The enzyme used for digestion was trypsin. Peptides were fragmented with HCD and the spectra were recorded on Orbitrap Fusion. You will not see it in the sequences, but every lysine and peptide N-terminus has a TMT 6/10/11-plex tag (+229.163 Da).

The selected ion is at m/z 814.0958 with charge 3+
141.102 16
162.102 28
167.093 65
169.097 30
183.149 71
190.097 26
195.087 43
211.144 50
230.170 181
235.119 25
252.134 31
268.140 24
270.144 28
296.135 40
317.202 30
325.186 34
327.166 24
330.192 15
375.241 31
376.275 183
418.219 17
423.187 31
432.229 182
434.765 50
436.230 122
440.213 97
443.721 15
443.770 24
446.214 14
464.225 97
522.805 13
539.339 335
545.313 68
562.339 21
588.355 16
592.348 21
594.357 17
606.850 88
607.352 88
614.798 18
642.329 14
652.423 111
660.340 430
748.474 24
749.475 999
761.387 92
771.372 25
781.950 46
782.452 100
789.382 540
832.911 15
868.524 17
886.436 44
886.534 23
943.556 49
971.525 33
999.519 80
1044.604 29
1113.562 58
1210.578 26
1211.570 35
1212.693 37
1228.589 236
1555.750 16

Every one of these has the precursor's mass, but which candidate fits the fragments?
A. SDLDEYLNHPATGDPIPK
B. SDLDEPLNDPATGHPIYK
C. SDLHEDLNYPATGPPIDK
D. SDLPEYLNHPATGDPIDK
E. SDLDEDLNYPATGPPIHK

Selected: B, SDLDEPLNDPATGHPIYK. b and y ions matched in the spectrum: 6 for A, 21 for B, 4 for C, 4 for D and 6 for E.

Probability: 0.99
Marked peaks: 376.275 -> y1, 539.339 -> y2, 652.423 -> y3, 749.475 -> y4, 375.241 -> y4 2+, 886.534 -> y5, 443.770 -> y5 2+, 943.556 -> y6, 1044.604 -> y7, 522.805 -> y7 2+, 1212.693 -> y9, 606.850 -> y9 2+, 317.202 -> b1, 432.229 -> b2, 545.313 -> b3, 660.340 -> b4, 789.382 -> b5, 886.436 -> b6, 999.519 -> b7, 1113.562 -> b8, 1228.589 -> b9, 642.329 -> b4-H2O, 771.372 -> b5-H2O, 1210.578 -> b9-H2O, 1211.570 -> b9-NH3, 761.387 -> a5, 971.525 -> a7, 141.102 -> internal-PA-CO, 167.093 -> internal-GH-CO, 169.097 -> internal-PA, 183.149 -> internal-PL-CO, 195.087 -> internal-GH, 211.144 -> internal-PL, 235.119 -> internal-HP, 252.134 -> internal-PAT-H2O, 270.144 -> internal-PAT, 296.135 -> internal-TGH, 325.186 -> internal-PLN, 327.166 -> internal-PATG, 440.213 -> internal-PLND, 464.225 -> internal-PATGH, 230.170 -> intact tag, 607.352 -> y9 2+ iso1